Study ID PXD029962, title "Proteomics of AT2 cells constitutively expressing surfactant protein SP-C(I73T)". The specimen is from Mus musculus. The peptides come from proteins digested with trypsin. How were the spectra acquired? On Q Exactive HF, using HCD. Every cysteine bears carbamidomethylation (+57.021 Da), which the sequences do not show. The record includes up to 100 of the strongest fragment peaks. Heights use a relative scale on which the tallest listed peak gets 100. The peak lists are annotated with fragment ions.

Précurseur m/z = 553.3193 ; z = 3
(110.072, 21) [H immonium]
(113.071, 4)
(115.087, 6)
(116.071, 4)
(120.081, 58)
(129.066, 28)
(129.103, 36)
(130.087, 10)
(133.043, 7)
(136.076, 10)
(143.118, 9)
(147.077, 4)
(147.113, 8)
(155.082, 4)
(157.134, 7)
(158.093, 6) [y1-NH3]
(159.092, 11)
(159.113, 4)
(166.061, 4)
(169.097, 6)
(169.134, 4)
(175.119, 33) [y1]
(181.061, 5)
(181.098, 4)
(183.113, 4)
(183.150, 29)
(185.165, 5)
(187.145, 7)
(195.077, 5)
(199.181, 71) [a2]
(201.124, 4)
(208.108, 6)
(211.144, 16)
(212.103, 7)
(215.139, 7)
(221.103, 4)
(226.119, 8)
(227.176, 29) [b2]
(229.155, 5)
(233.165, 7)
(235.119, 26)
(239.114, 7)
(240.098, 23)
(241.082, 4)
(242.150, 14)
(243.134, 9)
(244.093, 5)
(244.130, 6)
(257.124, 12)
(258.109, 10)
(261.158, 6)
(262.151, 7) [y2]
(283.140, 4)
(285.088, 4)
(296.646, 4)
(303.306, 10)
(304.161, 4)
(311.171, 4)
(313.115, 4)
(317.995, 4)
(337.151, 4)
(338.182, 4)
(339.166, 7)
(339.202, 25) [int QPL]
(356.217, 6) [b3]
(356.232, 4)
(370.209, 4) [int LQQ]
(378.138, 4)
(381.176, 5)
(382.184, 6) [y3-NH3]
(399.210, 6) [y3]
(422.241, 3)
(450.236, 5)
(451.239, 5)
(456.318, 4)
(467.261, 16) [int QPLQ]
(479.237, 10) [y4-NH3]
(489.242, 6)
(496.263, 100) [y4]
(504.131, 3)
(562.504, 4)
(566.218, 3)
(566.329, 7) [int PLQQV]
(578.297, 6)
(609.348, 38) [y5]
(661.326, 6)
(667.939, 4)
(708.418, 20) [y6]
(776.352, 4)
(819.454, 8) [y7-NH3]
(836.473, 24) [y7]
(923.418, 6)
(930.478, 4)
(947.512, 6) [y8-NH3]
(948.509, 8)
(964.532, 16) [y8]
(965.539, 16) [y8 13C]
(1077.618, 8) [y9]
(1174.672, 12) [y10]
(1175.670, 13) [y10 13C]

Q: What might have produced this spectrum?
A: LLEQPLQQVLPHSR
Estimated probability: 99%
Runners-up: none close

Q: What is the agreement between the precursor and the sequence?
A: m/z (calc) = 553.3177; error = +3.0 ppm.

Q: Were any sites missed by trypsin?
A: No missed cleavages.

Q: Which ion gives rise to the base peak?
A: m/z 496.263 = y4; the last 4 residues (PHSR), charge 1+.

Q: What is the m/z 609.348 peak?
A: m/z 609.348 is due to y5, that is, the last 5 residues (LPHSR), charge 1+.